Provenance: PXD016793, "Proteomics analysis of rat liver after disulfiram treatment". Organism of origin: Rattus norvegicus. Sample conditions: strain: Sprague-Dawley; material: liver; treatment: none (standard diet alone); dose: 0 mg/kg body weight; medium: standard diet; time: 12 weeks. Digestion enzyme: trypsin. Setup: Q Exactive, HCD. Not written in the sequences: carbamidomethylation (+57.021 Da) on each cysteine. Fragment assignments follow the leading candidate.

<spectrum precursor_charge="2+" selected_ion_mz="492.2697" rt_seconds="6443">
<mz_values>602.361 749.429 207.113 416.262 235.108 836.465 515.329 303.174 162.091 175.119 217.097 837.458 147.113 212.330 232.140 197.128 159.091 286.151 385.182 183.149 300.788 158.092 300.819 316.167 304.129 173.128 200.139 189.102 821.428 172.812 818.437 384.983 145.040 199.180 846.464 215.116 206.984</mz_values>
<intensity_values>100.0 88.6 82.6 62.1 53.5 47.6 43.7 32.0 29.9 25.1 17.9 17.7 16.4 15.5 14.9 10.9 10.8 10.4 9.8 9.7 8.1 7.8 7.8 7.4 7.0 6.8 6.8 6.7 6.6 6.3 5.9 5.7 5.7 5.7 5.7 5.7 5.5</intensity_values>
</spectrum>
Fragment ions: 158.092 y1-NH3+, 175.119 y1+, 207.113 a2+, 215.116 y2-NH3+, 217.097 b2-H2O+, 232.140 y2+, 235.108 b2+, 286.151 y3-NH3+, 303.174 y3+, 416.262 y4+, 515.329 y5+, 602.361 y6+, 749.429 y7+, 836.465 y8+
Rank 1: FSFSVLAGR
Match probability: 99%
Elemental formula: C46H70N12O12; Monoisotopic mass: 982.5236 Da; Precursor error: +1.3 ppm; Cleavages seen: 8 of 8